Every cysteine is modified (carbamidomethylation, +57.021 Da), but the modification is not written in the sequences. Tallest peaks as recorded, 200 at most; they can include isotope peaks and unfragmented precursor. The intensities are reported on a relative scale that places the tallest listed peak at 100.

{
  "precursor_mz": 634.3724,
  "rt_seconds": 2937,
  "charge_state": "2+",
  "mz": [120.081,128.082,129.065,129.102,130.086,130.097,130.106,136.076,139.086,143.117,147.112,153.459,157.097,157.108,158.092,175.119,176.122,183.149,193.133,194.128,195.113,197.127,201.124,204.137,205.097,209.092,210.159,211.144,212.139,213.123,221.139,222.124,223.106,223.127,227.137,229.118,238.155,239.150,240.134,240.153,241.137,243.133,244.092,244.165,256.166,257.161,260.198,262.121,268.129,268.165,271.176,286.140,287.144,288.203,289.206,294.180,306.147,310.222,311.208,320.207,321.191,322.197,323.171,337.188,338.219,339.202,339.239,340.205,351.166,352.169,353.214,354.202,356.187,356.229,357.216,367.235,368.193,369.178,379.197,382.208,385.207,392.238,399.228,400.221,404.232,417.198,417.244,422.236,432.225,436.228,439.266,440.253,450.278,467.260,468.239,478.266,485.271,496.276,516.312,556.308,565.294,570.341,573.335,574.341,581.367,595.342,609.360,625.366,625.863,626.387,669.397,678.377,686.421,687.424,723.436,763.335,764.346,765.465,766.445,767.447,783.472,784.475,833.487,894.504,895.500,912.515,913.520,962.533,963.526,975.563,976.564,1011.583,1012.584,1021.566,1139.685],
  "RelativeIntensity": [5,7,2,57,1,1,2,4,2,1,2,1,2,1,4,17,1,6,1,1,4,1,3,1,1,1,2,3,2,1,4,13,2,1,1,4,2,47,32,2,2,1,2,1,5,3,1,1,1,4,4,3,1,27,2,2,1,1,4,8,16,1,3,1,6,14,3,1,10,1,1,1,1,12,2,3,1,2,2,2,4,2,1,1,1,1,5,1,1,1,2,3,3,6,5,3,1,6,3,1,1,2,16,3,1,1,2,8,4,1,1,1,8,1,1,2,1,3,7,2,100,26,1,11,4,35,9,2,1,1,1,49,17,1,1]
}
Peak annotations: 783.472 is y7, 129.102 is int. GV-CO, 1011.583 is y9, 239.150 is b2-H2O, 912.515 is y8, 240.134 is b2-NH3, 288.203 is y2, 784.475 is y7 M+1, 175.119 is y1, 1012.584 is y9 M+1, 573.335 is y5, 339.202 is b3-NH3, 356.229 is b3, 894.504 is y8-H2O, 913.520 is y8 M+1, 625.366 is p-H2O++, 686.421 is y6, 766.445 is y7-NH3, 338.219 is b3-H2O, 496.276 is int. PLGVE, 183.149 is int. PL-CO, 467.260 is b4-H2O, 417.244 is y3, 895.500 is y8-H2O M+1, 268.165 is int. PLG, 229.118 is int. VE, 271.176 is y2-NH3, 625.863 is p-H2O++ M+1, 158.092 is y1-NH3, 367.235 is int. PLGV, 257.161 is b2, 286.140 is int. GVE, 201.124 is int. VE-CO, 765.465 is y7-H2O, 211.144 is int. PL, 574.341 is y5 M+1, 516.312 is y4, 570.341 is y10++, 241.137 is b2-NH3 M+1, 240.153 is b2-H2O M+1, 157.097 is int. GV, 357.216 is int. KVE, 609.360 is int. PLGVEL, 767.447 is y7-NH3 M+1, 289.206 is y2 M+1, 130.106 is int. GV-CO M+1, 962.533 is b9-H2O, 392.238 is y7++, 340.205 is b3-NH3 M+1, 400.221 is y3-NH3, 556.308 is y5-NH3, 1139.685 is y10, 268.129 is int. GVE-H2O, 687.424 is y6 M+1, 485.271 is b4, 176.122 is y1 M+1, 833.487 is b8-H2O, 669.397 is y6-NH3, 565.294 is b5-NH3, 678.377 is b6-NH3, 157.108 is y1-H2O, 243.133 is int. EL, 287.144 is int. GVE M+1
Peptide: QKVEPLGVELR
Assignment confidence: 0.99
Next best: none in contention
Modifications: none
Elemental formula: C56H98N16O17
Precursor mass error: +0.5 ppm
Share of listed intensity explained: 79%
Bonds covered: 10 of 10
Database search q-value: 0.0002
Observed mass: 1266.730 Da

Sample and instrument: Proteolytic enzyme: trypsin. Instrument of acquisition: Q Exactive.